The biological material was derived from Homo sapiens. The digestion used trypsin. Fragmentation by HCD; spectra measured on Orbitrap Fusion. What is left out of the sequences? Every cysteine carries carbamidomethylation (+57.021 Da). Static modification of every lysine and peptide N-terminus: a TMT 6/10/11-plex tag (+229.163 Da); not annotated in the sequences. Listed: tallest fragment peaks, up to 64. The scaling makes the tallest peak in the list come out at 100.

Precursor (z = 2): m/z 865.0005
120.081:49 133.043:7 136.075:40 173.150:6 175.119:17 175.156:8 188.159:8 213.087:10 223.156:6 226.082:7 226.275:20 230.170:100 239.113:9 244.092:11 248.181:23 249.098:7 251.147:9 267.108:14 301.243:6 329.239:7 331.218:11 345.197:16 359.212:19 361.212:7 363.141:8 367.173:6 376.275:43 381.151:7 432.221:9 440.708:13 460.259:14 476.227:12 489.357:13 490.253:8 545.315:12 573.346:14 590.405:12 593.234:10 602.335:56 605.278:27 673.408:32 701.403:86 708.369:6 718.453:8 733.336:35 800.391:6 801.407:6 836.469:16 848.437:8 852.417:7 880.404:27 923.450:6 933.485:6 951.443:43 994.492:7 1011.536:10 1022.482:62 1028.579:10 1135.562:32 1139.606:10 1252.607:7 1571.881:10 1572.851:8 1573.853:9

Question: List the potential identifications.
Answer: ETLQYFQTLK [0.99]

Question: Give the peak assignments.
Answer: 120.08 = F immonium | 136.08 = Y immonium | 230.17 = whole tag | 331.22 = a1 | 359.21 = b1 | 376.28 = y1 | 460.26 = b2 | 489.36 = y2 | 573.35 = b3 | 590.41 = y3 | 673.41 = a4 | 701.40 = b4 | 994.49 = b6-NH3 | 1011.54 = b6 | 1139.61 = b7